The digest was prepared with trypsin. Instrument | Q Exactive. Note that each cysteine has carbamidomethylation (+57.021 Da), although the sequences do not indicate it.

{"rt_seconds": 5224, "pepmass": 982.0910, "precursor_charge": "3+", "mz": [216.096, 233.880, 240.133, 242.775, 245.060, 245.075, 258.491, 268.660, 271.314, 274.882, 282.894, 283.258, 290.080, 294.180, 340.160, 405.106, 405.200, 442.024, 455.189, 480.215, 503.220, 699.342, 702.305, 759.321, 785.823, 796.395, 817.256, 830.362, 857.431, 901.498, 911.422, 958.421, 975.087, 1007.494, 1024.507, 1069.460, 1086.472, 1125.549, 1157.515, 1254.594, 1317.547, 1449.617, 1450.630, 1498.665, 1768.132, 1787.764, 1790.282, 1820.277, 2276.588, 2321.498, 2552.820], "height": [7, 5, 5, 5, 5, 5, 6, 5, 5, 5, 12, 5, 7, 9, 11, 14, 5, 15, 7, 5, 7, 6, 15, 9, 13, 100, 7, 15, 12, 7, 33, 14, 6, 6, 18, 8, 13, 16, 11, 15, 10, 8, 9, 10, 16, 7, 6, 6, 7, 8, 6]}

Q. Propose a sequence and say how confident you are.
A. {"KESNDQGAQQACEDEETLDPNQYFK": 0.99}

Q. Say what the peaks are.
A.
| m/z | ion |
|---|---|
| 240.13 | b(2)-H2O |
| 245.08 | internal-ED |
| 290.08 | internal-CE |
| 294.18 | y(2) |
| 340.16 | internal-PNQ |
| 405.11 | internal-CED |
| 455.19 | internal-DPNQ |
| 503.22 | internal-PNQY |
| 699.34 | y(5) |
| 702.31 | b(6) |
| 759.32 | b(7) |
| 796.40 | y(6) |
| 830.36 | b(8) |
| 911.42 | y(7) |
| 958.42 | b(9) |
| 1024.51 | y(8) |
| 1069.46 | b(10)-NH3 |
| 1086.47 | b(10) |
| 1125.55 | y(9) |
| 1157.52 | b(11) |
| 1254.59 | y(10) |
| 1317.55 | b(12) |
| 1498.67 | y(12) |

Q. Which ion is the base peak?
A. You are looking at y(6) at m/z 796.395, which corresponds to the last 6 residues (PNQYFK), charge 1+.

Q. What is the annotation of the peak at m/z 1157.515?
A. Peak at m/z 1157.515, assigned b(11): the first 11 residues (KESNDQGAQQA), charge 1+.